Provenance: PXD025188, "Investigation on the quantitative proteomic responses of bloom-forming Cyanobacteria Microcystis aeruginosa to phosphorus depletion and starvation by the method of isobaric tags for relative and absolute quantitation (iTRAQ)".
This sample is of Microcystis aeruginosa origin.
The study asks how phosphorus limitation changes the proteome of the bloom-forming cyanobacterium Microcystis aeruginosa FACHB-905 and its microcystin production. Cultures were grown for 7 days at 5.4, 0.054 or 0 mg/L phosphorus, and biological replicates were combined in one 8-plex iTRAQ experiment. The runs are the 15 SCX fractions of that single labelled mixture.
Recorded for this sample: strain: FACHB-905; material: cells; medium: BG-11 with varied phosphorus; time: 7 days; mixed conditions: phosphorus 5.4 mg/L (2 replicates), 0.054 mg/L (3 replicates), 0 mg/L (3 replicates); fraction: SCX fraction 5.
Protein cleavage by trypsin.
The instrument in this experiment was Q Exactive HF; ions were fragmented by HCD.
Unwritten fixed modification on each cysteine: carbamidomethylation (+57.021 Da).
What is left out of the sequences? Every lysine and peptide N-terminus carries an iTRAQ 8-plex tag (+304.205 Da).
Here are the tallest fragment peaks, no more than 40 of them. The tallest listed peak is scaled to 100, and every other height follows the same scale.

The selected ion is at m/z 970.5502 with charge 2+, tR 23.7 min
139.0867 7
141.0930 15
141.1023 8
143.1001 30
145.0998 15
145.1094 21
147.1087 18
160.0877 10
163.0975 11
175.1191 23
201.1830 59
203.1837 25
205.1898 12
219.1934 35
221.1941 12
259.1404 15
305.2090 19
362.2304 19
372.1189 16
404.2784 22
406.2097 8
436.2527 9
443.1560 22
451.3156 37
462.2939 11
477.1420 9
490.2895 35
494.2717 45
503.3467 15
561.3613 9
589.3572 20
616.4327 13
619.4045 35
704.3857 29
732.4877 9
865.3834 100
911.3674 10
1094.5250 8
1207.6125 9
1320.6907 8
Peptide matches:
#1 VVLIGVAGDSGCGK (prob. 90%)
Elemental formula: C70[13C]14H146N22[15N]2O25S; Monoisotopic mass: 1939.1022 Da; Error: -8.4 ppm; Matched intensity: 11%; Bonds covered: 4 of 13; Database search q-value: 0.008; Precursor neutral mass: 1939.086 Da
Annotated peaks: 451.3156 [y1], 404.2784 [b1], 503.3467 [b2], 616.4327 [b3]